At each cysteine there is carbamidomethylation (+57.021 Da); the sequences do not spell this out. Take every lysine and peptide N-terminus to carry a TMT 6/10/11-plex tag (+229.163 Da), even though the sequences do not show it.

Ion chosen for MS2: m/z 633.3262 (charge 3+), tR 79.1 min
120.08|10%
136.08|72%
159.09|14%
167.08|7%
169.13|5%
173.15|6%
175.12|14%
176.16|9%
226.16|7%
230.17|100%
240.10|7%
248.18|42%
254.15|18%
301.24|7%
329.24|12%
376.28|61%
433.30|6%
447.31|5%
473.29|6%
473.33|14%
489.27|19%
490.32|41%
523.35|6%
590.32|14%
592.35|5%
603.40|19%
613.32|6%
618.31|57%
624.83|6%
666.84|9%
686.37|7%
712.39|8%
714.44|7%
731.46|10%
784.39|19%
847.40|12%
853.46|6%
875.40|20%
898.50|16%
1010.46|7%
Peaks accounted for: 136.08 immonium Y, 230.17 cleaved tag, 301.24 a1, 329.24 b1, 376.28 y1, 473.29 y2-NH3, 489.27 b2, 490.32 y2, 590.32 a3, 603.40 y3, 618.31 b3, 714.44 y4-NH3, 731.46 y4, 847.40 a5, 875.40 b5
Assignment: VCEPCYEQLNK
Chance of being right: 0.99
Elemental formula: C76[13C]8H134N18[15N]2O25S2; Intensity explained: 64%; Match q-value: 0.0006; Protein: Hepatocyte growth factor-regulated tyrosine kinase substrate (Hgs, Q99LI8); Protein positions: 211-221; Order not shown by the fragments: P4-C5, Y6-E7

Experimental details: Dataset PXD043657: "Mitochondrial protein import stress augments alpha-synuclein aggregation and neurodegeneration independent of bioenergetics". Sample organism: Mus musculus. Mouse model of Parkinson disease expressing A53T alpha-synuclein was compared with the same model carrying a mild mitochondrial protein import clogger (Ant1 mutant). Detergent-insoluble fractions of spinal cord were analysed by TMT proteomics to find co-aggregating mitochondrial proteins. Sample details: material: spinal cord, Triton X-100 insoluble fraction; extract: 0.5% Triton X-100 insoluble fraction. The protease used was trypsin. Acquired on Orbitrap Fusion Lumos.